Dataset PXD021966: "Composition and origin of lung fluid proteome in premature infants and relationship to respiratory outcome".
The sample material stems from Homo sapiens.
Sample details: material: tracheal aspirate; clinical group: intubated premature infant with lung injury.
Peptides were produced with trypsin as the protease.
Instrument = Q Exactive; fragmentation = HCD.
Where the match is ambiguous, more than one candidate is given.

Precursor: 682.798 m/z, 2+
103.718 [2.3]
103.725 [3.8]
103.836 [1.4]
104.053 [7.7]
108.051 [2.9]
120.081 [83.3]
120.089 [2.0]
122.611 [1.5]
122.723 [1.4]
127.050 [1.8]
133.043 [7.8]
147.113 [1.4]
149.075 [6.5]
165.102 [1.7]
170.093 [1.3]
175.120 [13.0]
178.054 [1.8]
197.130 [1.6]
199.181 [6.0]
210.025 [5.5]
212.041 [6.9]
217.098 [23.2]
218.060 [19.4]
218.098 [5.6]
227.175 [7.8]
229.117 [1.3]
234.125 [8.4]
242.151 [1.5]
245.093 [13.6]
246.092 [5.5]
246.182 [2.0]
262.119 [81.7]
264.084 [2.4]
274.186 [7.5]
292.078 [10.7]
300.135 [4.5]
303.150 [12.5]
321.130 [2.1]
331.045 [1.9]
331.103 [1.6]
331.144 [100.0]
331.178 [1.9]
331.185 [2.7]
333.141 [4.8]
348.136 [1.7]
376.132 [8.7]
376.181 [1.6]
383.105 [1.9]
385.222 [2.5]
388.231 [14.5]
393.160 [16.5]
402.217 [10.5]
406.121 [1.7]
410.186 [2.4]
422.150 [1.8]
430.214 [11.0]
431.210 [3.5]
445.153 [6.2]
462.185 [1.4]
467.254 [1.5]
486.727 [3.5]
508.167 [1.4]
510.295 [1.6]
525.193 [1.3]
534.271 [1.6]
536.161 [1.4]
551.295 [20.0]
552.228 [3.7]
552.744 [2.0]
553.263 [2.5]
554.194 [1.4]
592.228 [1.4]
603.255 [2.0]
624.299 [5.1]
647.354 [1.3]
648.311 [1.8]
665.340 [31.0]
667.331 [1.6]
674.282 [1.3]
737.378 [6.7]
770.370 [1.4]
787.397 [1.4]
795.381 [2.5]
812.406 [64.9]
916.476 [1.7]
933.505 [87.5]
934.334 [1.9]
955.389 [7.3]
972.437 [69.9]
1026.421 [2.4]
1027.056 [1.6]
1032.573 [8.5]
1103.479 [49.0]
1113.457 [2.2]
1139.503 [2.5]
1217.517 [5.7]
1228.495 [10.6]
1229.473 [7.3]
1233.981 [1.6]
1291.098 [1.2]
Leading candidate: FNMC(+57.02)FNYNVR (prob. 0.99)
Modified residues: carbamidomethylation on C4
Formula: C60H85N17O16S2
Calculated monoisotopic mass: 1363.5802 Da
Intensity explained: 55%
Taxon: Homo sapiens
Precursor neutral mass: 1363.581 Da
Order not shown by the fragments: none
Annotation:
- imm M, 104.053
- imm F, 120.081
- imm C(cam), 133.043
- y1, 175.120
- internal NM-CO, 218.098
- a2, 234.125
- b2-NH3, 245.093
- internal NM, 246.092
- b2, 262.119
- internal MC(+57.02)-CO, 264.084
- y2, 274.186
- internal MC(+57.02), 292.078
- b3-NH3, 376.132
- y3, 388.231
- b3, 393.160
- internal NMC(+57.02), 406.121
- internal C(+57.02)FN, 422.150
- y7++, 486.727
- y4-NH3, 534.271
- b4-NH3, 536.161
- y4, 551.295
- y5-NH3, 648.311
- y5, 665.340
- prec-NH3++, 674.282
- y6-NH3, 795.381
- y6, 812.406
- y7, 972.437
- y8, 1103.479
- y9, 1217.517